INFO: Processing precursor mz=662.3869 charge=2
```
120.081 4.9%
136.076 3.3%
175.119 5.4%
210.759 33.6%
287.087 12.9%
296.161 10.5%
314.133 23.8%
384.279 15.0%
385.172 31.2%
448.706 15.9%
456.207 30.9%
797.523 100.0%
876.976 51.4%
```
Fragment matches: 175.119 = y(1); 797.523 = y(7); 314.133 = b(3); 385.172 = b(4); 456.207 = b(5)
Call: [+27.9949]-LGDAAAPLLLSVR (prob. 0.40) or something unlisted (prob. 0.60)

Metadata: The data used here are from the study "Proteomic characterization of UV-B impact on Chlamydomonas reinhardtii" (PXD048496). Source organism: Chlamydomonas reinhardtii. Digested with trypsin. The instrument used was Q Exactive HF.